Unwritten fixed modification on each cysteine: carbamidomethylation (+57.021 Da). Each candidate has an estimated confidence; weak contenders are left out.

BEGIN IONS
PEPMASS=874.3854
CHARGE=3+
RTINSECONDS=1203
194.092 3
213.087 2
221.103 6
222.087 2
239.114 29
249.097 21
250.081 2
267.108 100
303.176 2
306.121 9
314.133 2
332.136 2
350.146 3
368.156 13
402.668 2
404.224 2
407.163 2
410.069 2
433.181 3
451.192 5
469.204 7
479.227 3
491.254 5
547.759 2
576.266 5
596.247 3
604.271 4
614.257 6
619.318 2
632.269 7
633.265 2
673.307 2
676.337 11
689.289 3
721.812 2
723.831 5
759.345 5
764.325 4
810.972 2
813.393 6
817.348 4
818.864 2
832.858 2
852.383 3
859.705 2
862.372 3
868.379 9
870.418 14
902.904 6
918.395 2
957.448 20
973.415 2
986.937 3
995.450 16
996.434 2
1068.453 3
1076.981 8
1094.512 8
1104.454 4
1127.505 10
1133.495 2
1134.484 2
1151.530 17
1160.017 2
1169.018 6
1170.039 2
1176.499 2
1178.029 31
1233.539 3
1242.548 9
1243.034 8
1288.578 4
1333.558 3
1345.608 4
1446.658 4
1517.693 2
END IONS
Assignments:
* 303.176 = y2+ +QR
* 404.224 = y3+ +T
* 491.254 = y4+ +S
* 619.318 = y5+ +Q
* 676.337 = y6+ +G
* 813.393 = y7+ +H
* 870.418 = y8+ +G
* 957.448 = y9+ +S
* 479.227 = y9++
* 1094.512 = y10+ +H
* 547.759 = y10++
* 1151.530 = y11+ +G
* 576.266 = y11++
* 1288.578 = y12+ +H
* 1345.608 = y13+ +G
* 673.307 = y13++
* 1446.658 = y14+ +T
* 723.831 = y14++
* 1517.693 = y15+ +A
* 759.345 = y15++
* 852.383 = y17++ +GE
* 902.904 = y18++ +T
* 995.450 = y20++ +GQ
* 1076.981 = y21++ +Y
* 1127.505 = y22++ +T
* 1178.029 = y23++ +T
* 1242.548 = y24++ +E
* 267.108 = b2+ +HE
* 368.156 = b3+ +T
* 469.204 = b4+ +T
* 632.269 = b5+ +Y
* 689.289 = b6+ +G
* 817.348 = b7+ +Q
* 918.395 = b8+ +T
* 1104.454 = b10+ +GE
* 1333.558 = b13+ +ATG
* 764.325 = b15++ +HG
* 832.858 = b16++ +H
* 973.415 = b19++ +SGH
* 1134.484 = y11-NH3+
* 986.937 = y20-NH3++
* 1068.453 = y21-NH3++
* 1169.018 = y23-H2O++
* 1233.539 = y24-H2O++
* 249.097 = b2-H2O+
* 350.146 = b3-H2O+
* 451.192 = b4-H2O+
* 614.257 = b5-H2O+
* 239.114 = a2+
* 604.271 = a5+
* 868.379 = p-H2O+++
Top hit: HETTYGQTGEATGHGHSGHGQSTQR, almost certain, 99%
PTMs: none | Molecular formula: C105H157N39O41 | Precursor error: -2.1 ppm | Share of listed intensity explained: 86% | Measured neutral mass: 2620.134 Da

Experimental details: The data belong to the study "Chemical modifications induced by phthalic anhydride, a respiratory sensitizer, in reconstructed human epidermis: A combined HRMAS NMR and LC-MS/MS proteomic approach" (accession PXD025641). Taxon: Homo sapiens. The proteins were cleaved with trypsin. Spectra from Q Exactive HF.